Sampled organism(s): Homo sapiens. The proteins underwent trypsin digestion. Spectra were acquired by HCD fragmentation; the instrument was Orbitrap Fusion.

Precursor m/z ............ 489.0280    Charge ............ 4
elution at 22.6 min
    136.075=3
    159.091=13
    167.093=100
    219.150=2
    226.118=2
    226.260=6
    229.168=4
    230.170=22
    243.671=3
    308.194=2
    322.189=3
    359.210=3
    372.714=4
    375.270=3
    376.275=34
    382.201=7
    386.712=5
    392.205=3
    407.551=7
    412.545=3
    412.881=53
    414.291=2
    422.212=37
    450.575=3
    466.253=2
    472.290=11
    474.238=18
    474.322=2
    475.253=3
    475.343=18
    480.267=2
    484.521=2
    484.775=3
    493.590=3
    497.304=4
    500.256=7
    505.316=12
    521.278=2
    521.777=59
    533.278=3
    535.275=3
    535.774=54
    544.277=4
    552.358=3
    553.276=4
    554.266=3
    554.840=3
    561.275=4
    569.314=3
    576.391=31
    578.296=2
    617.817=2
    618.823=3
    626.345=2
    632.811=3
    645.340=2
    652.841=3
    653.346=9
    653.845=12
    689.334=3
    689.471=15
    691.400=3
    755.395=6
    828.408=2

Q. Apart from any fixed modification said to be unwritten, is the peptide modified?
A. Yes. Modification(s): a TMT 6/10/11-plex tag on the N-terminus, carbamidomethylation on H9 and a TMT 6/10/11-plex tag on K13.

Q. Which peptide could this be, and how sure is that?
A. {"[+229.1629]-EDSQRPGAH[+57.0215]LTVK[+229.1629]": "90%"}

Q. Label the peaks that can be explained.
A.
535.774 → b8^2+
422.212 → b9^3+
376.275 → y1
576.391 → y3
230.170 → whole tag
474.238 → b2
475.343 → y2
689.471 → y4
500.256 → b7^2+
561.275 → b3
497.304 → y7-H2O^2+
484.775 → prec-NH3^4+
493.590 → b11^3+
689.334 → b4
533.278 → a3
554.840 → y8^2+
632.811 → b9^2+
359.210 → b1
484.521 → prec-H2O^4+
226.118 → PGA internal
828.408 → b5-NH3

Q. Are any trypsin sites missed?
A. Missed cleavages: none.